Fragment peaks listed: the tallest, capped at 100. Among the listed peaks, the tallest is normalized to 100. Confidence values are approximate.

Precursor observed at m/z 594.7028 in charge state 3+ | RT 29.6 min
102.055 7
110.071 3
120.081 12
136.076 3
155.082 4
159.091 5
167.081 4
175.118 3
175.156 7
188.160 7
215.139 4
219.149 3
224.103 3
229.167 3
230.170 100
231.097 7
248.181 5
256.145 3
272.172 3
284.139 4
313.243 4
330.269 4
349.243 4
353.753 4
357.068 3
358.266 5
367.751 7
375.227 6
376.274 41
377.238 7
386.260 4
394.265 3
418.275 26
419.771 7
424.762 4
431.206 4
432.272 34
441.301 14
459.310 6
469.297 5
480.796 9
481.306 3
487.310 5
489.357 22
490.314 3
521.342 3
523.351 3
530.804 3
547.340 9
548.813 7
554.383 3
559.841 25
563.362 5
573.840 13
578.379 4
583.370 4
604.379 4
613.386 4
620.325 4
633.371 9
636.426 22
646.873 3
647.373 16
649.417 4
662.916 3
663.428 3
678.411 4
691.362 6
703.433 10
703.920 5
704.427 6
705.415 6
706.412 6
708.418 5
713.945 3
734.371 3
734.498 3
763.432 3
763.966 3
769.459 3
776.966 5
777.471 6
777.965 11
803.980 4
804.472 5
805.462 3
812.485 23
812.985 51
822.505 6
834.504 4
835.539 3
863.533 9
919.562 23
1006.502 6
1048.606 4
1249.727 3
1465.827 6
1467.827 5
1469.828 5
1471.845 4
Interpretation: (tmt)-FK(tmt)EPWFLK(tmt)
Estimated probability: 0.99
PTMs: a TMT 6/10/11-plex tag on the N-terminus, a TMT 6/10/11-plex tag on K2 and a TMT 6/10/11-plex tag on K8 | Elemental formula: C81[13C]12H139N14[15N]3O17 | Monoisotopic mass: 1781.0848 Da | Explained intensity: 46%
What each peak is: 230.170 tag ion; 376.274 y1+; 432.272 b3++; 919.562 y5+; 636.426 y3+; 489.357 y2+; 647.373 b6++; 573.840 b5++; 120.081 imm F; 703.433 y7++; 863.533 b3+; 480.796 b4++; 102.055 imm E; 367.751 b2++; 377.238 b1+; 822.505 y4+; 704.427 b7++ iso1; 703.920 b7++; 358.266 y1-H2O+; 159.091 imm W; 431.206 int PWF; 349.243 a1+; 1048.606 y6+; 734.498 b2+; 835.539 a3+

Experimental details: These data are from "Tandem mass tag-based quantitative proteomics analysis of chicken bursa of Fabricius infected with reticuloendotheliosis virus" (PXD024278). The sample material stems from Gallus gallus. Experimental condition: strain: specific-pathogen-free chicken; material: bursa of Fabricius; fraction: 5. The protease here was trypsin. Instrument and fragmentation method: Q Exactive Plus, HCD.